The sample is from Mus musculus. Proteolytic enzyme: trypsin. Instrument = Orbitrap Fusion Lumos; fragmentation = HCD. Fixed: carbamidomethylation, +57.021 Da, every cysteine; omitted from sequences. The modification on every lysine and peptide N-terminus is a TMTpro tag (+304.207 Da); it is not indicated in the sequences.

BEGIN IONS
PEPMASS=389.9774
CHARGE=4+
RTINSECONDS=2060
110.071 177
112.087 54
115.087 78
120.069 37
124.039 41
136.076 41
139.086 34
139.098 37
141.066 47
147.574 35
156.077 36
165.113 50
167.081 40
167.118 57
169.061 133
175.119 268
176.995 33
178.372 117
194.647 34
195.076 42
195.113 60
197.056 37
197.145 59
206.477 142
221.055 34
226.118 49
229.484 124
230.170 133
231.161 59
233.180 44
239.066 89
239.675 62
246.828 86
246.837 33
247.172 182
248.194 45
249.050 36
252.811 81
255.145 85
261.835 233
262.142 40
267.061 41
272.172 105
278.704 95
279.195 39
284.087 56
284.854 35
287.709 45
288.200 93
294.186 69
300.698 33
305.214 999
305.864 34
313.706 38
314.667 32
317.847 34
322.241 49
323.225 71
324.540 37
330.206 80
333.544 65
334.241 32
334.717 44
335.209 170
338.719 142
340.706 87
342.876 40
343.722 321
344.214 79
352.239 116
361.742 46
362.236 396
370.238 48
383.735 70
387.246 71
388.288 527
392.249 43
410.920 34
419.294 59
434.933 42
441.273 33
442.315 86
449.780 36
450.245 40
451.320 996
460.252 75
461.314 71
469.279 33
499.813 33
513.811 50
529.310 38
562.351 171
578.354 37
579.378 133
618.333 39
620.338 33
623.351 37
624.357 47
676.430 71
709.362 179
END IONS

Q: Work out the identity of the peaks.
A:
m/z 451.320: y1
m/z 579.378: y2
m/z 676.430: y3
m/z 338.719: y3(2+)
m/z 387.246: y4(2+)
m/z 461.314: b1
m/z 231.161: b1(2+)
m/z 206.477: b2(3+)
m/z 262.142: b3(3+)
m/z 562.351: y2-NH3
m/z 330.206: y3-NH3(2+)
m/z 300.698: b2-NH3(2+)
m/z 343.722: b3-H3PO4(2+)
m/z 392.249: b4-H3PO4(2+)
m/z 112.087: imm. R-NH3
m/z 305.214: tag ion

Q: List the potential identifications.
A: RRS[Phospho]PPQK (0.99)

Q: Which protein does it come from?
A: Gamma-taxilin (Txlng, Q8BHN1), residues 28 to 34.

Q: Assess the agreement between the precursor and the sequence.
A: Theory gives m/z 389.9784; the error is then -2.6 ppm.

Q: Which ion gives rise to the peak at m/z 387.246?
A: m/z 387.246 is identified as y4(2+), representing the last 4 residues (PPQK), charge 2+.